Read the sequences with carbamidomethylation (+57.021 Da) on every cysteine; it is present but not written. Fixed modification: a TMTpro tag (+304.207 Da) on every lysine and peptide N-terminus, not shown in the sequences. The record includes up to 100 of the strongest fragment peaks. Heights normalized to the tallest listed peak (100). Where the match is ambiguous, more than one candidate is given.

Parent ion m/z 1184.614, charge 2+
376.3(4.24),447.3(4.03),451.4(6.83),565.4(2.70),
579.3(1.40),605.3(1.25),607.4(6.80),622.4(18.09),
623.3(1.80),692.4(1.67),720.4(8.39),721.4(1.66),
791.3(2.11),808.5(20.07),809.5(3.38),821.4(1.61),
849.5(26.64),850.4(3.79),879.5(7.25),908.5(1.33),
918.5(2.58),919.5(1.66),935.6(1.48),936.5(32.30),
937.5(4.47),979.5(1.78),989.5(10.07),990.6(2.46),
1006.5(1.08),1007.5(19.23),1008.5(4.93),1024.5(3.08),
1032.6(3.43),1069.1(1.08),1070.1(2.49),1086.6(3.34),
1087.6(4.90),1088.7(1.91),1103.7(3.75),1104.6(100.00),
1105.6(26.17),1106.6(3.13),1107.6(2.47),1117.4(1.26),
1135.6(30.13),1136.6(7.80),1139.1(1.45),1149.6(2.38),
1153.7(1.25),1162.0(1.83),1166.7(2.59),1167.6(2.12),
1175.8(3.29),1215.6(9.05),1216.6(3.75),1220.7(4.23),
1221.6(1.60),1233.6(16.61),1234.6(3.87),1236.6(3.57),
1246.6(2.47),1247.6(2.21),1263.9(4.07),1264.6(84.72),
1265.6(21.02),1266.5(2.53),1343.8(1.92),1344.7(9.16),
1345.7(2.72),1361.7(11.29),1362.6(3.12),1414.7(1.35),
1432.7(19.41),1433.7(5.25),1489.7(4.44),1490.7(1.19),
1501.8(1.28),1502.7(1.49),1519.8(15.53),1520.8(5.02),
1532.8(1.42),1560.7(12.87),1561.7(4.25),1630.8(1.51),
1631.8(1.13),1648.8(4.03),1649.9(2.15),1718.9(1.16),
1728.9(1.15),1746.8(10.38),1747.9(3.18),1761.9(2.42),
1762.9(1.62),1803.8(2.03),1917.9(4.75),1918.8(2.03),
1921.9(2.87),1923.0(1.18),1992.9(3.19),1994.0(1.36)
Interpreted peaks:
- y8, 1104.6
- b9, 1264.6
- y6 or b6, 936.5
- b8, 1135.6
- b5, 849.5
- y8 isotope, 1105.6
- b9 isotope, 1265.6
- y4, 808.5
- y11 or b11, 1432.7
- b7 or y7, 1007.5
- y3, 622.4
- y9, 1233.6
- y12, 1519.8
- b13, 1560.7
- y10 or b10, 1361.7
- b14, 1746.8
- b7-H2O or y7-H2O, 989.5
- b10-NH3 or y10-NH3, 1344.7
- y9-H2O, 1215.6
- b4, 720.4
- b8 isotope, 1136.6
- y5, 879.5
- y1, 451.4
- b3, 607.4
- y12 isotope, 1520.8
- y8-NH3, 1087.6
- b16, 1917.9
- b12, 1489.7
- b13 isotope, 1561.7
- b1, 376.3
- b2, 447.3
- y13, 1648.8
- y9 isotope, 1234.6
- b5 isotope, 850.4
- a9, 1236.6
- y4 isotope, 809.5
- y8-H2O, 1086.6
- prec-H2O^2+, 1175.8
- y16, 1992.9
- b14 isotope, 1747.9
- y15, 1921.9
- y2, 565.4
- b9-H2O, 1246.6
- y14, 1761.9
- y13 isotope, 1649.9
- y4-NH3, 791.3
- b15, 1803.8
- b16 isotope, 1918.8
- y8-NH3 isotope, 1088.7
- y3 isotope, 623.3
- b4 isotope, 721.4
- y14 isotope, 1762.9
- a3, 579.3
- y16 isotope, 1994.0
- b12 isotope, 1490.7
- y15 isotope, 1923.0
- b14-H2O, 1728.9
Best hit: AACLESAQEPAGAWGNK
Estimated probability: 0.99
Mods: only the fixed ones | Explained intensity: 86% | Backbone bonds with an ion: 12 of 16 | Protein match: Vigilin (HDLBP, Q00341) | Residues: 51-67 | Species: Homo sapiens

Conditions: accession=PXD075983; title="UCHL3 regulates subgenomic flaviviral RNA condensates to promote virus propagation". Sample origin: Homo sapiens. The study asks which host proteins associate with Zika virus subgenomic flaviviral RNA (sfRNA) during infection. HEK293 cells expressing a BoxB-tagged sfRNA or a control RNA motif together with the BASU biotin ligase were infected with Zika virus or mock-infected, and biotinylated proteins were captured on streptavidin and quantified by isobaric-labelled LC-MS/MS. Proteins were digested with trypsin. For these measurements the instrument was Q Exactive HF and fragmentation was done by CID. Fragment masses are of low resolution, good to about 0.5 m/z.